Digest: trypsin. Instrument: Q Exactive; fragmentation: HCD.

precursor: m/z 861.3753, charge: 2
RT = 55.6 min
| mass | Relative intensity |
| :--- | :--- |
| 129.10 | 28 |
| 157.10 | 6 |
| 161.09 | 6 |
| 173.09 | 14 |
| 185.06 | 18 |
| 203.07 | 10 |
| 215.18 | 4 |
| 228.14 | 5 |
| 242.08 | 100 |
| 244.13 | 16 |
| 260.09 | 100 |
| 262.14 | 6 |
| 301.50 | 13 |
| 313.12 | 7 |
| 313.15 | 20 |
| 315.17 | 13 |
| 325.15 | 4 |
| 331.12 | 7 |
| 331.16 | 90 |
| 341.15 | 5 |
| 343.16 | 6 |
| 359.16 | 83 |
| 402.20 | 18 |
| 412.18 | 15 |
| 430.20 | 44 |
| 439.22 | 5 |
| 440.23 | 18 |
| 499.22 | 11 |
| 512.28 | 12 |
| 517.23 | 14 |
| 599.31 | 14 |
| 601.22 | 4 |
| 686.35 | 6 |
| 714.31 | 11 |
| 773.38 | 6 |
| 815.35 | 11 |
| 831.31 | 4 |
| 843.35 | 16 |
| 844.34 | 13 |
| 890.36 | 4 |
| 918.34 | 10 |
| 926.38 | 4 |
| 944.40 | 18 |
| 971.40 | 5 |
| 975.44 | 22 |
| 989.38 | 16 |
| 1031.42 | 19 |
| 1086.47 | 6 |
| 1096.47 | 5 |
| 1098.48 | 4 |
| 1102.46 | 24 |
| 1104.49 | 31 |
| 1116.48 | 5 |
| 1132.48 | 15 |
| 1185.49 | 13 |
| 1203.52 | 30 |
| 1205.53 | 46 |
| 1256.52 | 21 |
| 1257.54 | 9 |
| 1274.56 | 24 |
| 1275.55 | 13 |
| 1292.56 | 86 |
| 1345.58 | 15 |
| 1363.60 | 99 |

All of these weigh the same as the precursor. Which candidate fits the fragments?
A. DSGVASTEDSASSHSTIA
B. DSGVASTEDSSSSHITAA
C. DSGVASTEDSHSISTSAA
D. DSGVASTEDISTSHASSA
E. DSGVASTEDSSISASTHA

DSGVASTEDSSSSHITAA, candidate B. The b and y ions that match come to 11 for A, 16 for B, 12 for C, 10 for D and 12 for E.

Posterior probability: 99%
Peak assignments: b3 (260.09), b3-H2O (242.08), y14 (1363.60), a4 (331.16), y13 (1292.56), b4 (359.16), y12 (1205.53), b5 (430.20), y11 (1104.49), int(GV-CO) (129.10), y13-H2O (1274.56), y10 (975.44), a5 (402.20), b2-H2O (185.06), y3-H2O (244.13), b5-H2O (412.18), y14-H2O (1345.58), b6 (517.23), y6 (599.31), int(TA) (173.09), int(SGVA) (315.17), b9-H2O (844.34), y5 (512.28), b6-H2O (499.22), b2 (203.07), int(GV) (157.10), y3 (262.14), y2 (161.09), y8 (773.38), y7 (686.35), y11-H2O (1086.47), int(GVA) (228.14), b4-H2O (341.15)